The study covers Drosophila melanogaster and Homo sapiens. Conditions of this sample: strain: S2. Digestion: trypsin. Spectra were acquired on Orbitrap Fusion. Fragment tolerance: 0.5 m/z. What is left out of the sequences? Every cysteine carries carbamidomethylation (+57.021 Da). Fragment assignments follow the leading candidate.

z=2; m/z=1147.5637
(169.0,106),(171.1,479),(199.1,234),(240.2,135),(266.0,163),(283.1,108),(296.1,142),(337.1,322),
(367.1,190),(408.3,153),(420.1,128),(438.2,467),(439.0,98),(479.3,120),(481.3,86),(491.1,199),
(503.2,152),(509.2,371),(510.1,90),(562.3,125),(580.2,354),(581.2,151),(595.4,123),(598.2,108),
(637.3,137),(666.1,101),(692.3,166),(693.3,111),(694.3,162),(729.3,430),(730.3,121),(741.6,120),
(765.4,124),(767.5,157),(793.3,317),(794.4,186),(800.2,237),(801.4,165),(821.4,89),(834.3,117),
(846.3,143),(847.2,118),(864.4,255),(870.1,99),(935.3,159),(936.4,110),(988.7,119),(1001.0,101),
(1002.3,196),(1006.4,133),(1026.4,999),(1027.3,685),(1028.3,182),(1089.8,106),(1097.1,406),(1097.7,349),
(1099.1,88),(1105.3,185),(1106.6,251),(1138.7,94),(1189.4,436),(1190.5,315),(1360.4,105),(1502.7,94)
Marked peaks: 503.2 y(4), 729.3 y(6), 800.2 y(7), 1026.4 y(9), 1189.4 y(10), 1097.1 y(23)^2+, 199.1 b(2), 296.1 b(3), 367.1 b(4), 438.2 b(5), 509.2 b(6), 580.2 b(7), 637.3 b(8), 694.3 b(9), 793.3 b(10), 864.4 b(11), 935.3 b(12), 1006.4 b(13), 420.1 b(5)-H2O, 491.1 b(6)-H2O, 562.3 b(7)-H2O, 846.3 b(11)-H2O, 171.1 a(2), 481.3 a(6), 765.4 a(10), 1138.7 parent-H2O^2+, 439.0 b(5) isotope, 510.1 b(6) isotope, 581.2 b(7) isotope, 730.3 y(6) isotope, 794.4 b(10) isotope, 936.4 b(12) isotope, 1027.3 y(9) isotope, 1190.5 y(10) isotope
Proposed peptide: TPPAAAAGGVAAAVYPEAPECARP
Match confidence: almost certain, 99%
Not ruled out: nothing close
Monoisotopic mass: 2293.1161 Da | Share of listed intensity explained: 67% | Bonds covered: 18 of 23 | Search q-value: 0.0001 | Protein match: LD15041p (CtBP-RE, E8NH65)